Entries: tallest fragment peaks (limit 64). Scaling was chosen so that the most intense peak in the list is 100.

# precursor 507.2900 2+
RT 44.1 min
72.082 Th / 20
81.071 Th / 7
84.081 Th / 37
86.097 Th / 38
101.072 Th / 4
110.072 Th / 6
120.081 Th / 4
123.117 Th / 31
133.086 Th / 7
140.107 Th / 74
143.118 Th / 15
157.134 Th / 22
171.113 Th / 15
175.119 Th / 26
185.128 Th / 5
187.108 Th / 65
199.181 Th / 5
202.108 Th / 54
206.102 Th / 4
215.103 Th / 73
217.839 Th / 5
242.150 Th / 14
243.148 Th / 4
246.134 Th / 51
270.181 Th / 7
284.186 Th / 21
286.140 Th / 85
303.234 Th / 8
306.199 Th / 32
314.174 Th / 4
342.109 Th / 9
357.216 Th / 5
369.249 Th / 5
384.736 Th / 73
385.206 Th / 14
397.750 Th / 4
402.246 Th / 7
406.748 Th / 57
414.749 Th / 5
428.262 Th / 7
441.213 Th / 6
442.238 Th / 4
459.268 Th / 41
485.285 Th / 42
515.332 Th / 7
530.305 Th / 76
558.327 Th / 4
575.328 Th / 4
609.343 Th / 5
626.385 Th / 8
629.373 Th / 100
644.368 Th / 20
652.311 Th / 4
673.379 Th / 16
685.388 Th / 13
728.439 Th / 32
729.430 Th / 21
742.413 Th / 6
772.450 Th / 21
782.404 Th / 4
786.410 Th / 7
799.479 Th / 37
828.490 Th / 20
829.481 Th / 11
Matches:
* DVAVVAGGLGR (confidence 99%)
Chemical formula: C43H76N14O14
Error: -1.1 ppm
Intensity explained: 46%
Stretches of unproven order: D1-V2, G8-G10
Annotation: 175.119 y1 | 402.246 y4 | 459.268 y5 | 530.305 y6 | 629.373 y7 | 728.439 y8 | 799.479 y9 | 215.103 b2 | 286.140 b3 | 385.206 b4 | 442.238 y5-NH3 | 187.108 a2 | 357.216 a4 | 143.118 internal-VA-CO | 171.113 internal-VA | 270.181 internal-VAV | 369.249 internal-VAVV | 72.082 Imm-V | 86.097 Imm-L/I

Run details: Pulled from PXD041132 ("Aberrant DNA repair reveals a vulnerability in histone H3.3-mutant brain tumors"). The material is from Homo sapiens. Conditions of this sample: strain: U2OS; material: cells (histone gel bands from total extract). Protein cleavage by trypsin. How were the spectra acquired? On Q Exactive HF, using HCD.